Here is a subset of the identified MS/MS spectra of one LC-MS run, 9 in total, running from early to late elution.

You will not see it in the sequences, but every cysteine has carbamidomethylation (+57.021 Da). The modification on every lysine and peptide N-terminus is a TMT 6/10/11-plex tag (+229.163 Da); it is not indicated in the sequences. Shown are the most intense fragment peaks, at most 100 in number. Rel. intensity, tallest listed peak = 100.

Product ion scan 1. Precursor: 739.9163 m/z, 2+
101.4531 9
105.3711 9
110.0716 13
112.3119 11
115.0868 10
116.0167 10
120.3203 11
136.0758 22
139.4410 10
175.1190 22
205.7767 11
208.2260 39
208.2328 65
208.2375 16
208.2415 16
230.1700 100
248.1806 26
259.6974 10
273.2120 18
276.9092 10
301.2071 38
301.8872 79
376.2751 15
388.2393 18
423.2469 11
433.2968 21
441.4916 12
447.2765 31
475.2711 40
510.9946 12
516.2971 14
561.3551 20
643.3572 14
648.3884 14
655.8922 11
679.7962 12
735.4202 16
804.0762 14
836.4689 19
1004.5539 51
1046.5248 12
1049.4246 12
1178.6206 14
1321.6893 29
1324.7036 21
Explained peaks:
y1 +K 376.2751
y2 +G 433.2968
y3 +Q 561.3551
y4 +S 648.3884
y5 +S 735.4202
y6 +T 836.4689
y8 +PA 1004.5539
y10 +SS 1178.6206
b1 +A 301.2071
b2 +S 388.2393
b3 +S 475.2711
b5 +PA 643.3572
b9 1046.5248
a1 273.2120
a3 447.2765
tag ion 230.1700
What it could be:
* ASSPATSSQGK [very strong, 99%]
Chemical formula: C56[13C]8H109N15[15N]2O22

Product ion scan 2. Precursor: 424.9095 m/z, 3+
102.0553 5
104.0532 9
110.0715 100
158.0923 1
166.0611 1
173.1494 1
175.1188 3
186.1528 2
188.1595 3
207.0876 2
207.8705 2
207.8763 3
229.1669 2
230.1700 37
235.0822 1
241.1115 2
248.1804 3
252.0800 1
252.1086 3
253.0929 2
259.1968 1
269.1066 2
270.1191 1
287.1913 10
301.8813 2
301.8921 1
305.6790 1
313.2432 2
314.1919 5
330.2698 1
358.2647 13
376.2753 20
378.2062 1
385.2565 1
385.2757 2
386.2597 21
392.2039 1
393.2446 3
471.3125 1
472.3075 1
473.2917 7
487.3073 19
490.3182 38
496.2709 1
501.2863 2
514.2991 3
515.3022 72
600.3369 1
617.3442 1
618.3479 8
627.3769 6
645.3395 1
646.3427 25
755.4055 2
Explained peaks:
y1 +K 376.2753
y2 +N 490.3182
y3 +H 627.3769
y3^2 314.1919
b1 +G 287.1913
b2 +V 386.2597
b3 +E 515.3022
b4 +M 646.3427
b5^2 +H 392.2039
y2-18 472.3075
y2-17 473.2917
y3-17^2 305.6790
a1 259.1968
a2 358.2647
a3 487.3073
a4 618.3479
int MH-28 241.1115
int HN 252.1086
int MH 269.1066
E immonium 102.0553
M immonium 104.0532
H immonium 110.0715
tag ion 230.1700
What it could be:
* GVEMHNK [very strong, 99%]
Chemical formula: C49[13C]8H95N13[15N]2O15S

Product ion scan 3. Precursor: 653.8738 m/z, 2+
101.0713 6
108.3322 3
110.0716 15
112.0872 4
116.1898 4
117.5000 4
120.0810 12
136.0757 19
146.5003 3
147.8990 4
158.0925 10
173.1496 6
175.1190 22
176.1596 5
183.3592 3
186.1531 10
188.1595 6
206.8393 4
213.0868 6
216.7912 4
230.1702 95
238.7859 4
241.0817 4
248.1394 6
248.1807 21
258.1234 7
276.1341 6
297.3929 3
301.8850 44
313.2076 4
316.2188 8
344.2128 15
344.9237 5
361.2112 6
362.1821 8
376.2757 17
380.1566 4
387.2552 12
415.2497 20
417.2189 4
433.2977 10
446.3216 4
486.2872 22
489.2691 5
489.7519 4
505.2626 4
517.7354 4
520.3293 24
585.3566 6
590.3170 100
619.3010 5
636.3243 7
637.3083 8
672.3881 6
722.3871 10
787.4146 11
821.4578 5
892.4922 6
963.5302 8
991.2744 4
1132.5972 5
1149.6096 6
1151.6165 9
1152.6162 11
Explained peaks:
y1 +K 376.2757
y2 +G 433.2977
y3 +S 520.3293
y5 +SD 722.3871
y6 +V 821.4578
y7 +A 892.4922
y8 +A 963.5302
b1 +N 344.2128
b2 +A 415.2497
b3 +A 486.2872
b4 +V 585.3566
b5 +S 672.3881
b6 +D 787.4146
a1 316.2188
a2 387.2552
tag ion 230.1702
What it could be:
* NAAVSDSGK [very strong, 99%]
Chemical formula: C49[13C]8H97N13[15N]2O19

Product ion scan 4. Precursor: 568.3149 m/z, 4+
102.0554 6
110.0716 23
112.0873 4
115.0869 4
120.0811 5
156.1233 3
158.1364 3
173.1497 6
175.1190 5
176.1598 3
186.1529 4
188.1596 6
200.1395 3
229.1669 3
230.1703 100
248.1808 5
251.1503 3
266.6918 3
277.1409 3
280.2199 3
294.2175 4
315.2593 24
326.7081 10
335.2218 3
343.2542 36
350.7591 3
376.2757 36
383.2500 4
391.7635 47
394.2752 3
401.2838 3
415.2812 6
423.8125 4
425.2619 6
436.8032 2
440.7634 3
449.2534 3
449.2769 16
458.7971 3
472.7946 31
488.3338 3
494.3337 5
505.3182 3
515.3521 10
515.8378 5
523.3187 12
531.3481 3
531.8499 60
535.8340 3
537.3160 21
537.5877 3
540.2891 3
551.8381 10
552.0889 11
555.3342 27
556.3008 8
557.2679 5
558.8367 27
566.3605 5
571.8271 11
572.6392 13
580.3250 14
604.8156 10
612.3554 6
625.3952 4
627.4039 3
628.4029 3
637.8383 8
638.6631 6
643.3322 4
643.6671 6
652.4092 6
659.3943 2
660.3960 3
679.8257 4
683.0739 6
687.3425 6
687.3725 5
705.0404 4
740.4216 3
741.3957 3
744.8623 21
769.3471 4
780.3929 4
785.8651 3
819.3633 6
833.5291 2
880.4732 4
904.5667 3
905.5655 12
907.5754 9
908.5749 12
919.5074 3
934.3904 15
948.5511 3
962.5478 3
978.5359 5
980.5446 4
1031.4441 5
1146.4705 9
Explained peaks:
y1 +K 376.2757
y2^2 +R 266.6918
y3^2 +H 335.2218
y4^2 +I 391.7635
y5^2 +D 449.2769
y7^2 +FD 580.3250
y8^2 +D 637.8383
y9^2 +V 687.3725
y12^3 +GER 572.6392
y14^3 +PD 643.3322
b1 +I 343.2542
b3 +PD 555.3342
b4 +G 612.3554
b5 +E 741.3957
b6^2 +R 449.2534
b8^2 +VD 556.3008
b10^2 +FD 687.3425
b11^2 +D 744.8623
y2-17 515.3521
y3-17 652.4092
y3-17^2 326.7081
y4-17^2 383.2500
y5-17^2 440.7634
b6-17 880.4732
a1 315.2593
int IH 251.1503
E immonium 102.0554
H immonium 110.0716
R-17 immonium 112.0873
F immonium 120.0811
tag ion 230.1703
y14^3+i 643.6671
What it could be:
* IPDGERVDFDDIHRK [very strong, 99%]
Chemical formula: C94[13C]8H162N26[15N]2O30

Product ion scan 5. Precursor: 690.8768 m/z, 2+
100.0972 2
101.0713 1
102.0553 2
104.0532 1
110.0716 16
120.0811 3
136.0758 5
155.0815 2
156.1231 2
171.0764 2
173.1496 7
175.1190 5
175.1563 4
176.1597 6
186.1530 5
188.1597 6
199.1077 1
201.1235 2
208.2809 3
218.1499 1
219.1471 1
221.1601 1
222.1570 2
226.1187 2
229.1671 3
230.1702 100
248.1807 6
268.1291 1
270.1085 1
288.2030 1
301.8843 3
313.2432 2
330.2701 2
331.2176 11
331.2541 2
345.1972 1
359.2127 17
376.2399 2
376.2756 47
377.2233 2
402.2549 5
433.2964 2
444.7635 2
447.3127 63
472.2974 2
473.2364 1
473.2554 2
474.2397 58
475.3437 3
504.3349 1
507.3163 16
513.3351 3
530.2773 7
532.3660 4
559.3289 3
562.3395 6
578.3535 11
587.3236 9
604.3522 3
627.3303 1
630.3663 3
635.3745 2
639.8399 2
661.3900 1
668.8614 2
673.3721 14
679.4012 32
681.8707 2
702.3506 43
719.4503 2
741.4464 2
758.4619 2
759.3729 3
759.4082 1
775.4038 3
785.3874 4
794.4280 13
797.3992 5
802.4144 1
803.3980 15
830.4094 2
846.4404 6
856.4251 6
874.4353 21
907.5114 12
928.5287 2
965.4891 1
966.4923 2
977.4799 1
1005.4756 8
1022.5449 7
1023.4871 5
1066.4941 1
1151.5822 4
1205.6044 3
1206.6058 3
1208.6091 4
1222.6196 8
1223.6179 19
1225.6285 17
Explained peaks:
y1 +K 376.2756
y2 +M 507.3163
y3 +A 578.3535
y4 +T 679.4012
y5 +D 794.4280
y6 +I 907.5114
y7 +D 1022.5449
b1 +E 359.2127
b2 +D 474.2397
b3 +I 587.3236
b4 +D 702.3506
b5 +T 803.3980
b6 +A 874.4353
b7 +M 1005.4756
y4-18 661.3900
b5-18 785.3874
b6-18 856.4251
a1 331.2176
a3 559.3289
a5 775.4038
a6 846.4404
a7 977.4799
precursor-18^2 681.8707
E immonium 102.0553
M immonium 104.0532
tag ion 230.1702
What it could be:
* EDIDTAMK [very strong, 99%]
Chemical formula: C53[13C]8H103N11[15N]2O20S

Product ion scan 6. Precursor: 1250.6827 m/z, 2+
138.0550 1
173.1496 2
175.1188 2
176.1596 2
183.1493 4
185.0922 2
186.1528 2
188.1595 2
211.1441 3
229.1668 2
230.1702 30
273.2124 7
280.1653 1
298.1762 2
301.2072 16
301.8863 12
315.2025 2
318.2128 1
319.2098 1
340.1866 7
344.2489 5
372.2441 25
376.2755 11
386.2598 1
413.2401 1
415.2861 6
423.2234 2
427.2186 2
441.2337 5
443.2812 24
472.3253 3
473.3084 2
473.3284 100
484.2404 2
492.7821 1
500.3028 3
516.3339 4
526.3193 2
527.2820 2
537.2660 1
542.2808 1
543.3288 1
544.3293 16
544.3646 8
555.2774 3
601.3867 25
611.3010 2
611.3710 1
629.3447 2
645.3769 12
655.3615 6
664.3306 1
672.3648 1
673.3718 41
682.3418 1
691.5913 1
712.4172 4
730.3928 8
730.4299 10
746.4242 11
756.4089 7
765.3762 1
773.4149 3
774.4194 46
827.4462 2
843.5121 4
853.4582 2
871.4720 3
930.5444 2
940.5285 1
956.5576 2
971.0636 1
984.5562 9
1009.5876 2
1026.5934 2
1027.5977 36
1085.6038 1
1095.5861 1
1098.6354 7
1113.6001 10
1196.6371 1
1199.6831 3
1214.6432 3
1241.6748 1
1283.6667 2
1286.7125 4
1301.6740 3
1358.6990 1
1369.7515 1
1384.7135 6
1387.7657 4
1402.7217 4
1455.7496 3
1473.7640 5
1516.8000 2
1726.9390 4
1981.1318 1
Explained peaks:
y1 +K 376.2755
y2 +P 473.3284
y3 +A 544.3646
y4 +G 601.3867
y5 +E 730.4299
y6 +L 843.5121
y7 +S 930.5444
y8 +P 1027.5977
y9 +A 1098.6354
y10 +T 1199.6831
y11 +S 1286.7125
y12 +T 1387.7657
y13 +E 1516.8000
y15 +PI 1726.9390
b1 +A 301.2072
b2 +A 372.2441
b3 +A 443.2812
b4 +T 544.3293
b5 +E 673.3718
b6 +T 774.4194
b7 +P 871.4720
b8 +I 984.5562
b9 +E 1113.6001
b10 +T 1214.6432
b11 +S 1301.6740
b12 +T 1402.7217
b13 +A 1473.7640
y5-18 712.4172
y8-18 1009.5876
y12-18 1369.7515
b4-18 526.3193
b5-18 655.3615
b6-18 756.4089
b7-18 853.4582
b9-18 1095.5861
b10-18 1196.6371
b11-18 1283.6667
b12-18 1384.7135
b13-18 1455.7496
a1 273.2124
a2 344.2489
a3 415.2861
a4 516.3339
a5 645.3769
a6 746.4242
a8 956.5576
a9 1085.6038
precursor-18^2 1241.6748
int PI-28 183.1493
int PS 185.0922
int PI 211.1441
int PSL-18 280.1653
int PSL 298.1762
int PIE 340.1866
int PSLE 427.2186
int ETPI 441.2337
int PSLEG 484.2404
int PSLEGA 555.2774
tag ion 230.1702
What it could be:
* AAATETPIETSTAPSLEGAPK [very strong, 99%]
Chemical formula: C103[13C]8H184N24[15N]2O38

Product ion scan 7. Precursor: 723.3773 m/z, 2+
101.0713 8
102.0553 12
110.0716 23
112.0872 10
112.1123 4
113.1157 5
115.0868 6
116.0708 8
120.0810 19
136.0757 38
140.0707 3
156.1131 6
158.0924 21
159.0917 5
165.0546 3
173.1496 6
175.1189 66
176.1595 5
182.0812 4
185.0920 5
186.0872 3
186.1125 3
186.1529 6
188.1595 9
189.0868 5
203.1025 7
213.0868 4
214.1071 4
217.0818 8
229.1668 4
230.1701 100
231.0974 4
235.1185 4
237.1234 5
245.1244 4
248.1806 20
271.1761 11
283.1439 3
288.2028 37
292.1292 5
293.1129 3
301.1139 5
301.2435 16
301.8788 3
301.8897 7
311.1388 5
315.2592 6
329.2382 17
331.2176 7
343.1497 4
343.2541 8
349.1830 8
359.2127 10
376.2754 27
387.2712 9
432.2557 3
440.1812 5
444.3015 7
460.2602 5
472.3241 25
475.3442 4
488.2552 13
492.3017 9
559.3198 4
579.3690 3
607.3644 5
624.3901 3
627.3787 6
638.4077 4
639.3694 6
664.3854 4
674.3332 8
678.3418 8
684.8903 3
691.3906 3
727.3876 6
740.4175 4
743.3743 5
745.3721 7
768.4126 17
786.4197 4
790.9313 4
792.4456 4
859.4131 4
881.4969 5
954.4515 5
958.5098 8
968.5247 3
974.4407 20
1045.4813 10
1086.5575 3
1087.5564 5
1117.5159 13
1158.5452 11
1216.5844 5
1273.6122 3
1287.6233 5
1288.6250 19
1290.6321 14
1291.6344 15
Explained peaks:
y1 +R 175.1189
y3 +SS 349.1830
y6 +ISE 678.3418
y8 +FE 954.4515
y9 +Y 1117.5159
b1 +V 329.2382
b2 +Y 492.3017
b3 +F 639.3694
b4 +E 768.4126
b5 +I 881.4969
b6 +S 968.5247
y1-17 158.0924
y2-17 245.1244
a1 301.2435
a4 740.4175
int YFE 440.1812
E immonium 102.0553
R-17 immonium 112.0872
F immonium 120.0810
Y immonium 136.0757
tag ion 230.1701
What it could be:
* VYFEISESSR [very strong, 99%]
Chemical formula: C62[13C]4H101N14[15N]O21

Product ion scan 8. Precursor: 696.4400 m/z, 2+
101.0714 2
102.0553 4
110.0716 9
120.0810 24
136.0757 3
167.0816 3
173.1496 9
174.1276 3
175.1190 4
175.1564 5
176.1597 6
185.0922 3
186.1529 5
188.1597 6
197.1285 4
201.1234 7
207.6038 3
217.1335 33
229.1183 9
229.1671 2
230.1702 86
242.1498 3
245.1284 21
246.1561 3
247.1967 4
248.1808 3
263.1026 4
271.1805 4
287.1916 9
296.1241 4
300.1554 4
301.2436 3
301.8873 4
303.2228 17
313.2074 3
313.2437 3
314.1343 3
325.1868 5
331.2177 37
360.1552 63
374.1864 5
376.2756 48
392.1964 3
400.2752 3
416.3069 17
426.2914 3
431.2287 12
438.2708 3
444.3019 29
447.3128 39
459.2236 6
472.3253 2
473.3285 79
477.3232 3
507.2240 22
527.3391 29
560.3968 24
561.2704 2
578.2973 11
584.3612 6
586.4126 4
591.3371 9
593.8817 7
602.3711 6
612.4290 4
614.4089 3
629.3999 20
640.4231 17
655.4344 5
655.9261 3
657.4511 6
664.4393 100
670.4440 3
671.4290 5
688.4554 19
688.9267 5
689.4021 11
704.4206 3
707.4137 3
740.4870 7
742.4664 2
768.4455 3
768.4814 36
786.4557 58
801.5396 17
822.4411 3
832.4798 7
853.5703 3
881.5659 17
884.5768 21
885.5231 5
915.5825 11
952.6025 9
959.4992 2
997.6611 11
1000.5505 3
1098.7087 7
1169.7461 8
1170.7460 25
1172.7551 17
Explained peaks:
y1 +K 376.2756
y2 +A 447.3128
y3 +I 560.3968
y4 +Q 688.4554
y5 +L 801.5396
b1 +T 331.2177
b2 +L 444.3019
b3 +M(+15.99) 591.3371
b4 +L 704.4206
b5 +Q 832.4798
y4-18 670.4440
y4-17 671.4290
y6-64 884.5768
y7-64 997.6611
b2-18 426.2914
b3-64 527.3391
b4-64 640.4231
b5-64 768.4814
b6-64 881.5659
b7-64 952.6025
a1 303.2228
a2 416.3069
precursor-64^2 664.4393
Q immonium 101.0714
tag ion 230.1702
What it could be:
* TLM(+15.99)LQIAK [very strong, 99%]
Chemical formula: C57[13C]8H116N12[15N]2O16S

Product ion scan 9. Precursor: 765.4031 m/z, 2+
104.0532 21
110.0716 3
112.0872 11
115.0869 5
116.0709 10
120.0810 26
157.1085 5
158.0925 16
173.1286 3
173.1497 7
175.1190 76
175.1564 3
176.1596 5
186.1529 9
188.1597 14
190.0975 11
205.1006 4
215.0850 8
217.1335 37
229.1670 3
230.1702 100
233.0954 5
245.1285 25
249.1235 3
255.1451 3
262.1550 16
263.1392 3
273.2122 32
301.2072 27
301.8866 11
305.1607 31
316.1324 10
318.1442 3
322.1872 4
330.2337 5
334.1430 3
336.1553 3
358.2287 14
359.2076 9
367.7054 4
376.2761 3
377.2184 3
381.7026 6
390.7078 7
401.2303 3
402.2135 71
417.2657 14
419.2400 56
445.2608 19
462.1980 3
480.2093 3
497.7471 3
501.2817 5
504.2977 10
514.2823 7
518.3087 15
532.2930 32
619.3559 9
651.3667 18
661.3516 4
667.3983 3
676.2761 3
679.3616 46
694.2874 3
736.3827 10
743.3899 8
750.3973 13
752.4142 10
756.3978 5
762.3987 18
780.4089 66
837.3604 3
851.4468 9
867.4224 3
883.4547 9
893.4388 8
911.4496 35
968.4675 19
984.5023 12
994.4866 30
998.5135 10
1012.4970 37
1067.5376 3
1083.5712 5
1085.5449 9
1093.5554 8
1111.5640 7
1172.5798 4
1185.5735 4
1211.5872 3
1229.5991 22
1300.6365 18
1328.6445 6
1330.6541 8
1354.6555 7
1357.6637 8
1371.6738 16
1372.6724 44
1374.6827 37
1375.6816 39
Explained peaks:
y1 +R 175.1190
y2 +F 322.1872
y3 +P 419.2400
y4 +V 518.3087
y5 +T 619.3559
y6 +M 750.3973
y7 +T 851.4468
y8 +F 998.5135
y9 +S 1085.5449
y10 +S 1172.5798
y11 +G 1229.5991
b1 +A 301.2072
b2 +G 358.2287
b3 +S 445.2608
b4 +S 532.2930
b5 +F 679.3616
b6 +T 780.4089
b7 +M 911.4496
b8 +T 1012.4970
b9 +V 1111.5640
y1-18 157.1085
y1-17 158.0925
y2-17 305.1607
y3-18 401.2303
y3-17 402.2135
y4-17 501.2817
y9-18 1067.5376
y11-18 1211.5872
b4-18 514.2823
b5-18 661.3516
b6-18 762.3987
b7-18 893.4388
b8-18 994.4866
b9-18 1093.5554
a1 273.2122
a2 330.2337
a3 417.2657
a4 504.2977
a5 651.3667
a6 752.4142
a7 883.4547
a8 984.5023
a9 1083.5712
precursor-18^2 756.3978
int TM-28 205.1006
int TM-18 215.0850
int PF-28 217.1335
int TM 233.0954
int PF 245.1285
int FT 249.1235
int TMT-18 316.1324
int SFT-18 318.1442
int TMT 334.1430
int SFT 336.1553
M immonium 104.0532
R-17 immonium 112.0872
F immonium 120.0810
tag ion 230.1702
What it could be:
* AGSSFTMTVPFR [very strong, 99%]
Chemical formula: C66[13C]4H109N16[15N]O19S

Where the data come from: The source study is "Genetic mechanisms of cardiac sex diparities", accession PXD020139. Biological source: Mus musculus. Hearts lysed with or without subcellular fractionation, reduced (TCEP), alkylated (CAM), methanol/chloroform precipitated, trypsin digested, TMT 10-plex labelled (adult) or label-free (e9.5), StageTip or high-pH reversed-phase fractionated into 10 fractions, LC-MS/MS on Q Exactive HF. Sample details: material: heart; mixed conditions: sexes and strains or genotypes in one TMT set; fraction: 3. Enzyme used for proteolysis: trypsin. MS instrument: Q Exactive HF | fragmentation: HCD.